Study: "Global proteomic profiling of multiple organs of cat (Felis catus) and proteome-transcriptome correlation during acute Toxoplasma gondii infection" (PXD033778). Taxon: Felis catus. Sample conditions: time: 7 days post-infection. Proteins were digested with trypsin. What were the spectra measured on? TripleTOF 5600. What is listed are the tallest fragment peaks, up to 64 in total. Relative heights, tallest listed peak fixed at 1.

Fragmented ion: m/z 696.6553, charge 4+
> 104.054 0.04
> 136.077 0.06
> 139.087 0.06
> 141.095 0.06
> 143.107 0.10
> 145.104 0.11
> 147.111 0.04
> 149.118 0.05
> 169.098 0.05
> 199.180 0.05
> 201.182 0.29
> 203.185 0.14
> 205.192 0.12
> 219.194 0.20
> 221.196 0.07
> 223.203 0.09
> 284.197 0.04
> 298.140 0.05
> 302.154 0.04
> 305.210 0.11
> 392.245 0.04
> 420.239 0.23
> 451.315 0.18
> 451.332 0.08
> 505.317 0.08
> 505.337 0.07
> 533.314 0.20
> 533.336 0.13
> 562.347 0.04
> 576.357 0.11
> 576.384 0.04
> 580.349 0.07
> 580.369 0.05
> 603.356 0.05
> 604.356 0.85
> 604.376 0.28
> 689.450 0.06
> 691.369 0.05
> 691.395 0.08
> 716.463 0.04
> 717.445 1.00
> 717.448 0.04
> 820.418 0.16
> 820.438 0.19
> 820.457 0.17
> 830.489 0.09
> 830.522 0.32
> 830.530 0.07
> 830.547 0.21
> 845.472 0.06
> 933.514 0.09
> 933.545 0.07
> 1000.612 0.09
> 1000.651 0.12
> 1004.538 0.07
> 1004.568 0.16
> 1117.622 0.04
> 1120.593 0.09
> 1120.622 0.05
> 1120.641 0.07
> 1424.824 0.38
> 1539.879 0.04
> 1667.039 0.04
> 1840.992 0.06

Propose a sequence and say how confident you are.
* [+304.2054]-DLAILLGMLDPAEK[+304.2054]DEK[+304.2054] (0.99)

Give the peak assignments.
104.054	imm M
169.098	PA internal
284.197	LLG internal
298.140	PAE internal
302.154	LGM internal
305.210	tag ion
392.245	a1
420.239	b1
451.315	y1
505.337	a2
533.314	b2
562.347	y2-H2O
576.357	a3
580.369	y2
604.356	b3
689.450	a4
717.445	b4
830.530	b5
845.472	PAEK[+304.2054]D internal
1000.651	b7
1117.622	y15-NH3++
1424.824	y7
1840.992	y11

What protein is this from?
Peroxiredoxin-6 (PRDX6, A0ABI7WE97), residues 131 to 147.

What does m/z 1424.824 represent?
The ion observed at m/z 1424.824 is y7. It represents the last 7 residues (PAEKDEK), charge 1+.

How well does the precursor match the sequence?
Against the calculated m/z of 696.6552, the error is +0.1 ppm.

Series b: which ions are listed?
b1, b2, b3, b4, b5 and b7.